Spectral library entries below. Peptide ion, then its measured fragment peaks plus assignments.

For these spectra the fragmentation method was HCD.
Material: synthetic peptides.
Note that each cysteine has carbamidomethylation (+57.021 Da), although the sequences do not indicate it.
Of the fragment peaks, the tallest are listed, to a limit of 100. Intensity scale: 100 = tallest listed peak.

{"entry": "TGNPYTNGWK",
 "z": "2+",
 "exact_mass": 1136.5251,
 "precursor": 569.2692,
 "Mz": [865.420,433.213,159.076,605.304,768.366,273.119,473.209,1047.451,504.256,147.113,131.082,390.213,848.398,233.128,979.460,847.410,691.318,907.452,560.757,490.235,719.314,1036.483,443.200,516.207,261.123,129.102,424.207,172.072,255.108,864.406,130.086,203.102,231.096,333.191,245.124,271.106,533.238,588.280,230.113,836.418,159.091,472.715,702.288,443.695,487.229,464.696,689.351,228.097,459.194,481.721,434.684,481.227,256.092,136.076,358.145,674.294,737.324,362.171,452.202,353.145,476.213,376.202,426.698,120.081,199.180,560.297,1019.458,751.371,515.229,195.076,701.305,432.708,201.123,127.050,587.297,341.216,184.108,431.199,551.745,212.103,302.133,501.719,141.066,167.082,962.438,529.742,498.205,341.114,934.437,374.240,344.160,119.081,654.349,488.219],
 "relInt": [100,49,26,23,20,19,12,10,9,8,7,7,6,6,5,5,5,5,5,4,4,4,4,4,4,4,3,3,3,3,3,3,3,3,3,3,3,2,2,2,2,2,2,2,2,2,2,2,2,2,2,2,2,2,2,2,2,2,2,2,2,2,2,2,2,2,2,1,1,1,1,1,1,1,1,1,1,1,1,1,1,1,1,1,1,1,1,1,1,1,1,1,1,1],
 "assignment": ["y7","y7++","b2","y5","y6","b3","","","y4","y1","a2","y3","y7-NH3","internal-PY-CO","y8","y7-H2O","","","precursor-NH3++","y8++","internal-PYTNGW","y9","","b5-NH3","internal-PY","y1-H2O","y7-H2O++","internal-GN","b3-H2O","","y1-NH3","","","y2","a3","","b5","y5-NH3","","","imm. W","","","","y4-NH3","","","","","y8-NH3++","","y8-H2O++","b3-NH3","imm. Y","","","","internal-PYT","","b4-NH3","internal-NPYT","","","","","","y9-NH3","","b5-H2O","","","","","","y5-H2O","","internal-NP-CO","","","internal-NP","","","b2-H2O","","y8-NH3","","","","","","internal-PYT-H2O","","",""]}
Assignment confidence: 99%

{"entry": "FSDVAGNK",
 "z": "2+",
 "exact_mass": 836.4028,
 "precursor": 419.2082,
 "Mz": [120.081,690.341,603.309,207.112,389.213,235.108,488.282,318.176,350.134,129.102,332.124,162.091,700.323,672.330,261.156,302.134,147.112,283.139,421.210,187.108,226.118,673.324,110.071,215.101,189.087,407.207,175.119,410.206,620.281,425.215,526.218,372.190,670.302,157.133,217.099,586.283,385.382,516.273,449.200,433.267,308.285,130.086,588.226,183.109,199.810,179.324],
 "relInt": [100,64,53,35,27,17,14,12,11,9,7,6,6,5,4,4,4,3,3,3,3,3,2,2,2,2,2,2,2,2,1,1,1,1,1,1,1,1,1,1,1,1,1,1,1,1],
 "assignment": ["imm. F","y7","y6","a2","y4","b2","y5","y3","b3","y1-H2O","b3-H2O","","","y7-H2O","y2","internal-SDV","y1","","a4","internal-DV-CO","","","","internal-DV","","","","precursor-H2O++","","","","y4-NH3","","","b2-H2O","y6-NH3","","","b4","","","y1-NH3","","","",""]}
Assignment confidence: 99%